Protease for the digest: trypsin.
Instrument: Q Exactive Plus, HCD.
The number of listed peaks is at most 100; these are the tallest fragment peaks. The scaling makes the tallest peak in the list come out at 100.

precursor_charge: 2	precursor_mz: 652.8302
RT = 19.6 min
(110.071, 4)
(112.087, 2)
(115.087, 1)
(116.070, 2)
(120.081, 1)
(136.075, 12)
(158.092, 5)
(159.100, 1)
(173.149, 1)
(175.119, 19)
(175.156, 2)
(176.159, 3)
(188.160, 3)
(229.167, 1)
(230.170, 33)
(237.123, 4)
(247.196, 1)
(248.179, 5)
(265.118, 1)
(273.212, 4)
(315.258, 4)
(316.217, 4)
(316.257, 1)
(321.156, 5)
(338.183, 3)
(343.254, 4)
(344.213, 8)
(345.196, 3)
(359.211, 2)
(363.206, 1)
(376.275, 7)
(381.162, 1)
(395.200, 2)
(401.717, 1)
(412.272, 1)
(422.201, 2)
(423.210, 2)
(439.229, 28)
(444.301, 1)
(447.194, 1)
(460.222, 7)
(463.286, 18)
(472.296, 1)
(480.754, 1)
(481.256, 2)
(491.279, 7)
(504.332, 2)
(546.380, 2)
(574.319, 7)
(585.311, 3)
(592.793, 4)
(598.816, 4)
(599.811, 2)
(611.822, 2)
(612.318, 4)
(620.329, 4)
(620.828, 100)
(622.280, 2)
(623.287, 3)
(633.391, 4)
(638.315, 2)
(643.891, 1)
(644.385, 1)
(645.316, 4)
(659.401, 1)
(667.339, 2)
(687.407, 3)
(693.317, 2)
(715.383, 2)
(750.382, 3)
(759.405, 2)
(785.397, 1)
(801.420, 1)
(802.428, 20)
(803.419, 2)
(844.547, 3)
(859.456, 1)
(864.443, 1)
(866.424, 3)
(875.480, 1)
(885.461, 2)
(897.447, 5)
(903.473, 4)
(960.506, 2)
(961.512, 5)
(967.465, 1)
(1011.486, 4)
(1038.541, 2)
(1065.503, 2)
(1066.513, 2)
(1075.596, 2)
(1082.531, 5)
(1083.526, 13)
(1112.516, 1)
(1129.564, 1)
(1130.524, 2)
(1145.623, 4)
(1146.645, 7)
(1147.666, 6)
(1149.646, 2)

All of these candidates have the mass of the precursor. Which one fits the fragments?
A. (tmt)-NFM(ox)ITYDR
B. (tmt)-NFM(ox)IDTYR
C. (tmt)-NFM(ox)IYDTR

B fits best. The number of matched b and y ions is 6 for A, 10 for B and 6 for C.

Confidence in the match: 99%
Fragment ions: {"175.119": "y1", "338.183": "y2", "439.229": "y3", "667.339": "y5", "344.213": "b1", "491.279": "b2", "638.315": "b3", "866.424": "b5", "967.465": "b6", "1130.524": "b7", "158.092": "y1-NH3", "321.156": "y2-NH3", "422.201": "y3-NH3", "897.447": "y7-CH4SO", "574.319": "b3-CH4SO", "802.428": "b5-CH4SO", "903.473": "b6-CH4SO", "1112.516": "b7-H2O", "316.217": "a1", "463.286": "a2", "620.828": "precursor-CH4SO(2+)", "112.087": "Imm-R-NH3", "120.081": "Imm-F", "136.075": "Imm-Y", "230.170": "whole tag"}